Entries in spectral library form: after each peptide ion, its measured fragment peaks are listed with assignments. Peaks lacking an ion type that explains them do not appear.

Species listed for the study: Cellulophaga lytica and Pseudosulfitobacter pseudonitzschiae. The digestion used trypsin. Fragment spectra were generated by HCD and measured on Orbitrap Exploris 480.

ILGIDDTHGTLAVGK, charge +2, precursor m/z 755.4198
129.102: 0.23 y1-H2O
130.086: 0.06 y1-NH3
143.118: 0.35 LG-CO internal
147.113: 0.17 y1
171.113: 0.16 LG internal
186.124: 0.10 y2-H2O
199.181: 0.65 a2
204.134: 0.65 y2
227.176: 0.35 b2
284.197: 0.50 b3
303.203: 0.24 y3
374.240: 0.17 y4
399.225: 0.05 LGID internal
442.258: 0.06 y9++
487.325: 0.07 y5
499.768: 0.06 y10++
557.281: 0.19 y11++
588.374: 0.05 y6
613.823: 0.16 y12++
633.328: 0.08 y13-H2O++
642.333: 1.00 y13++
645.393: 0.31 y7
689.870: 0.07 y14-H2O++
698.876: 0.76 y14++
746.415: 0.12 precursor-H2O++
782.453: 0.28 y8
837.453: 0.05 a8
865.447: 0.09 b8
883.502: 0.22 y9
998.526: 0.22 y10
1005.500: 0.05 b10-H2O
1023.512: 0.15 b10
1113.553: 0.72 y11
1118.582: 0.05 b11-H2O
1136.598: 0.11 b11
1207.633: 0.30 b12
1226.632: 0.10 y12
1265.649: 0.08 y13-H2O
1283.661: 0.81 y13
1306.701: 0.23 b13
1363.715: 0.05 b14
1396.751: 0.06 y14
ID confidence: 0.99

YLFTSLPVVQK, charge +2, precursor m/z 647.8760
120.081: 0.29 immonium F
129.102: 0.08 y1-H2O
130.087: 0.03 y1-NH3
136.076: 0.68 immonium Y
147.113: 0.06 y1
169.134: 0.03 PV-CO internal
173.129: 0.07 SL-CO internal
197.129: 0.04 PV internal
201.124: 0.05 SL internal
221.129: 0.10 FT-CO internal
228.135: 0.03 VQ internal
233.166: 0.05 LF-CO internal
249.125: 0.08 FT internal
249.160: 1.00 a2
257.162: 0.04 y2-H2O
258.145: 0.05 y2-NH3
261.161: 0.04 LF internal
275.173: 0.10 y2
277.155: 0.56 b2
296.197: 0.06 PVV internal
362.205: 0.02 LFT internal
374.240: 0.14 y3
397.243: 0.03 SLPV internal
424.253: 0.07 PVVQ internal
500.797: 0.08 y9-H2O++
525.274: 0.03 b4
557.340: 0.02 y10-H2O++
570.361: 0.71 y5
594.292: 0.02 b5-H2O
683.446: 0.16 y6
770.480: 0.38 y7
853.516: 0.03 y8-H2O
871.527: 0.50 y8
1000.577: 0.06 y9-H2O
1018.594: 0.81 y9
1131.673: 0.05 y10
ID confidence: 0.99

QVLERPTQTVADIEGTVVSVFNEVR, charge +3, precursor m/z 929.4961
120.081: 0.20 immonium F
175.120: 0.08 y1
200.139: 0.24 a2
228.135: 0.18 b2
300.156: 0.10 ADI internal
517.276: 0.09 y4
518.281: 0.14 b9-H2O++
518.776: 0.11 b9-NH3++
527.288: 0.12 b9++
567.814: 0.08 b10-H2O++
603.330: 0.08 b11-H2O++
660.851: 0.41 b12-H2O++
664.340: 0.27 y5
669.855: 0.66 b12++
726.395: 0.12 b13++
763.409: 0.21 y6
782.417: 0.09 y14++
790.926: 0.10 b14++
819.437: 0.11 b15++
850.445: 0.71 y7
860.953: 0.19 b16-H2O++
910.480: 0.09 b17-H2O++
923.481: 0.11 precursor-H2O+++
949.510: 1.00 y8
952.509: 0.09 b8
1048.583: 0.18 y9
1149.631: 0.15 y10
1152.635: 0.16 b10
1206.657: 0.38 y11
1223.675: 0.11 b11
1335.688: 0.27 y12
1338.712: 0.22 b12
1451.768: 0.11 b13
1563.826: 0.09 y14
ID confidence: 0.99

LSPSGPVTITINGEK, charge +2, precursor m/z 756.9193
129.103: 0.04 y1-H2O
147.113: 0.03 y1
155.082: 0.02 GP internal
157.097: 0.05 SP-CO internal
169.134: 0.07 PV-CO internal
173.128: 0.05 a2
185.092: 0.11 SP internal
197.128: 0.06 PV internal
201.123: 0.04 b2
224.103: 0.05 PSG-H2O internal
242.113: 0.06 PSG internal
280.166: 0.02 b3-H2O
333.178: 0.03 y3
424.217: 0.02 b5-H2O
438.237: 0.06 PSGPV internal
442.231: 0.03 b5
447.219: 0.07 y4
521.273: 0.02 b6-H2O
536.305: 0.06 y10++
539.282: 0.03 b6
560.305: 0.03 y5
564.818: 0.03 y11++
647.853: 0.07 y13-H2O++
656.859: 1.00 y13++
661.351: 0.15 y6
691.362: 0.02 y14-H2O++
700.375: 0.11 y14++
747.912: 0.02 precursor-H2O++
774.436: 0.11 y7
875.484: 0.24 y8
974.550: 0.04 y9
1071.603: 0.22 y10
1128.626: 0.24 y11
1215.661: 0.19 y12
1312.715: 0.08 y13
ID confidence: 0.99